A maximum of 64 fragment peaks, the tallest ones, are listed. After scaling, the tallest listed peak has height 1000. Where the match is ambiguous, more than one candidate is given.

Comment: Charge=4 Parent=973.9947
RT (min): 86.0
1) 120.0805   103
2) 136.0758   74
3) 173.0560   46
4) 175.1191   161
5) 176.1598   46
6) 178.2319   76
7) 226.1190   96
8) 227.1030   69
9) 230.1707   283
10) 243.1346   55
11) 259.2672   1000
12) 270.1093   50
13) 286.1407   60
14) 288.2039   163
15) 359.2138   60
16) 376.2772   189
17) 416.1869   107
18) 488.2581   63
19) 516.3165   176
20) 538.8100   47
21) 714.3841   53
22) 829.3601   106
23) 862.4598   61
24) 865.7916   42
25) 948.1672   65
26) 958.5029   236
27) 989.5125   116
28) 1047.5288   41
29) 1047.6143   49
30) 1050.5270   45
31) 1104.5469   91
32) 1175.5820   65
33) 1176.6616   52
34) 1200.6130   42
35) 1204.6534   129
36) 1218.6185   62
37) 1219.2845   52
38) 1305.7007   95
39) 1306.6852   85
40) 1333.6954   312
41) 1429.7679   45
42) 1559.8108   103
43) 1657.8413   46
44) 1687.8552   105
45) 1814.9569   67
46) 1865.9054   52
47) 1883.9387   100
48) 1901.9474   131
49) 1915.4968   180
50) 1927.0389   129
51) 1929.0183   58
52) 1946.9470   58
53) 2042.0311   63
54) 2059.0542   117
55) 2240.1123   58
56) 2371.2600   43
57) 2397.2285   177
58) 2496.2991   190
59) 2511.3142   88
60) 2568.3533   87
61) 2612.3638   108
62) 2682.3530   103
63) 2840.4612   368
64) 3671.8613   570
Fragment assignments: 120.08: imm F; 175.12: y1; 230.17: whole tag; 288.20: y2; 359.21: b1; 488.26: b2; 516.32: y4; 714.38: y6-CH4SO; 989.51: y8-CH4SO; 1176.66: a6; 1204.65: b6; 1305.70: a7; 1333.70: b7; 1657.84: y14-CH4SO; 1687.86: b10; 1883.94: b12-H2O; 1901.95: b12; 1927.04: y16-CH4SO; 2397.23: b16
Candidates:
1. (tmt)-EETK(tmt)EEEPQEVDRLPEITIDQFM(ox)DVELR picked at isotope +1 | 35%

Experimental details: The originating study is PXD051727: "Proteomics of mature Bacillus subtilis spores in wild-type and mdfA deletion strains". Sample from Bacillus subtilis PY79. Sample conditions: strain: PY79; material: mature spores; extract: high pH reversed-phase peptide fraction; fraction: 1. Protease used: trypsin. What were the spectra measured on? Orbitrap Fusion.